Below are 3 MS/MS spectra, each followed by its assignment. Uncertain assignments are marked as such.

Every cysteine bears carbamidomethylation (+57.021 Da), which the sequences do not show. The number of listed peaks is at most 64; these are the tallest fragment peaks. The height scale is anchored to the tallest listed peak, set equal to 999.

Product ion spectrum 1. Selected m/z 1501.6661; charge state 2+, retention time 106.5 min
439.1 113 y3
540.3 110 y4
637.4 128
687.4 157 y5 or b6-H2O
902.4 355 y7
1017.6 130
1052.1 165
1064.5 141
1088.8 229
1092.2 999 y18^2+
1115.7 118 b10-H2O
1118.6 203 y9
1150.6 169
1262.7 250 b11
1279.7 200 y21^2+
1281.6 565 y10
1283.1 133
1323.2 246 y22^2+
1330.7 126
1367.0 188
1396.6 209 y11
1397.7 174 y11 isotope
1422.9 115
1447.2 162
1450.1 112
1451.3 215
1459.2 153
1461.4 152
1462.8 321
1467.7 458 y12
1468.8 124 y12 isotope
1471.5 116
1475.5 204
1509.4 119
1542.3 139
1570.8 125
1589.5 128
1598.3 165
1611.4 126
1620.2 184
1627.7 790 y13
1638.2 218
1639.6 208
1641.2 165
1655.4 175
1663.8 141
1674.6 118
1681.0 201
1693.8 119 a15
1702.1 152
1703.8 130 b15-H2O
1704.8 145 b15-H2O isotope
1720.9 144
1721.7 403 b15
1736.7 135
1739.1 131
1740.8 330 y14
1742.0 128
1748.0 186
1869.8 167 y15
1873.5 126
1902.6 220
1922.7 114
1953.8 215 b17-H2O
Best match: [+27.9949]-ELSSFIDKGQELCADYSENTFTEYK (80%)

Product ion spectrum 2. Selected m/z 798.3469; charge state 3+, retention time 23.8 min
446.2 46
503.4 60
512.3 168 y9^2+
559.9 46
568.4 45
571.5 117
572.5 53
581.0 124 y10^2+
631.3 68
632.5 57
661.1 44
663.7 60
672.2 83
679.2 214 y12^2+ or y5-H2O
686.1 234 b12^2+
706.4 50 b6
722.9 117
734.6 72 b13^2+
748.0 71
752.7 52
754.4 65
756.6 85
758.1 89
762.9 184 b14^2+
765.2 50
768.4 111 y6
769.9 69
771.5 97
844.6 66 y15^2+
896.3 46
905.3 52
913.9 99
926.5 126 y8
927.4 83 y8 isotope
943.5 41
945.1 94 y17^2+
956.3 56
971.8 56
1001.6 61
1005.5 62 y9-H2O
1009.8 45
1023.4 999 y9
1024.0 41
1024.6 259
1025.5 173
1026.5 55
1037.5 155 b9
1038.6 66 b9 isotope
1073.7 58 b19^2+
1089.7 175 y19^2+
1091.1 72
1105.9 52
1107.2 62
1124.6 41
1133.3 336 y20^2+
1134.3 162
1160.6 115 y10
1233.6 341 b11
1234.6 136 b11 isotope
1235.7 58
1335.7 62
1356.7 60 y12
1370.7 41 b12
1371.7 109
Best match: KSCESNSPFPVHPGTAECCTK (99%)

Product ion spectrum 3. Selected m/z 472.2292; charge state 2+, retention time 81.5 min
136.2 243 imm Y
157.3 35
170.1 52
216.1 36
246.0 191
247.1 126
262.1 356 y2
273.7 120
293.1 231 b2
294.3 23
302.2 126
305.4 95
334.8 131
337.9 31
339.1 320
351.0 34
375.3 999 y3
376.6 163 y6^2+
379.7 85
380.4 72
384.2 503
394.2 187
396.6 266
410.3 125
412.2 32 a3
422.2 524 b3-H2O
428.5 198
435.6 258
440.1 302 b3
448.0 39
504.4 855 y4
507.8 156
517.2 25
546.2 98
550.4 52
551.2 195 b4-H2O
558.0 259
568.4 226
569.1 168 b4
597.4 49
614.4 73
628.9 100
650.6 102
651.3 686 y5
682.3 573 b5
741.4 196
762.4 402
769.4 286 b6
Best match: [+27.9949]-YTFELSR (90%)

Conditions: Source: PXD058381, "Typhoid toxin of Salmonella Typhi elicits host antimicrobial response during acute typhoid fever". The sample is from Homo sapiens. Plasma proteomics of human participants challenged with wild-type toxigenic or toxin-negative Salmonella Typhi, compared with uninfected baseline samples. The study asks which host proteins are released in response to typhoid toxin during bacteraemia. The peptides result from digestion with trypsin. Acquired on LTQ Orbitrap Elite with CID. Fragment masses are of low resolution, good to about 0.5 m/z.